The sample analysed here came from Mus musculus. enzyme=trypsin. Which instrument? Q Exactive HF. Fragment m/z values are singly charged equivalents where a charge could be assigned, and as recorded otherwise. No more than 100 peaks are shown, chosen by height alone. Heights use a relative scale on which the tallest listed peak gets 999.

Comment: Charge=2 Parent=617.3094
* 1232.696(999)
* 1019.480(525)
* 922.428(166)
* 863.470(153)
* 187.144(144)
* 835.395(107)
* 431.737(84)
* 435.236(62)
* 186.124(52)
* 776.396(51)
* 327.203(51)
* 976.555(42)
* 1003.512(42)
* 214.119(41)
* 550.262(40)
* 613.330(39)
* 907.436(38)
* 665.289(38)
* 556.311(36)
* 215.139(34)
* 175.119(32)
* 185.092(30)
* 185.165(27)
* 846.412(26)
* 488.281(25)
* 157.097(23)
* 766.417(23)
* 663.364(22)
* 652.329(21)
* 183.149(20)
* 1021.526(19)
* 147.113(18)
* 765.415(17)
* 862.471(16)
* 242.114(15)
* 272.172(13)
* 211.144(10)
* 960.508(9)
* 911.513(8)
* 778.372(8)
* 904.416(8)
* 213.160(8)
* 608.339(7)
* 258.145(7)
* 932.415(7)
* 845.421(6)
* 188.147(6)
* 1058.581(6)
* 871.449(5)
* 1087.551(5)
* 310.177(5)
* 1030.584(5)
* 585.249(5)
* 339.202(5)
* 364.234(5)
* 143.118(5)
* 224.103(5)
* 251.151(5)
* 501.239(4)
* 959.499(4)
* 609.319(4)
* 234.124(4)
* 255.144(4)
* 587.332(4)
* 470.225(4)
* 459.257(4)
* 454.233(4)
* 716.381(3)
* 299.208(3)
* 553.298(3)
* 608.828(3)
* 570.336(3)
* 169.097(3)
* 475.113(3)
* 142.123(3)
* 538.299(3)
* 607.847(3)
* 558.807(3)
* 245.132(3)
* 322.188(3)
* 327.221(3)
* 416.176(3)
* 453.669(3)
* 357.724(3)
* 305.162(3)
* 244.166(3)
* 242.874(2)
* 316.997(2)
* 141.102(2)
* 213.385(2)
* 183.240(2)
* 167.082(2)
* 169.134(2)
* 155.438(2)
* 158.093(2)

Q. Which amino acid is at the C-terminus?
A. Arginine, symbol R.

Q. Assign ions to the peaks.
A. 175.119 y1 +R, 272.172 y2 +P, 435.236 y3 +Y, 550.262 y4 +D, 665.289 y5 +D, 778.372 y6 +L, 835.395 y7 +G, 922.428 y8 +S, 1019.480 y9 +P, 215.139 b2 +TL, 158.093 y1-NH3, 255.144 y2-NH3, 904.416 y8-H2O, 501.239 y9-H2O 2+, 187.144 a2, 224.103 int(PSG-H2O), 242.114 int(PSG), 258.145 int(SGL), 470.225 int(PSGLD), 585.249 int(PSGLDD), 188.147 a2 isotope

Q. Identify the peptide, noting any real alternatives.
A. TLPSGLDDYPR
Match confidence: 99%
Alternatives: none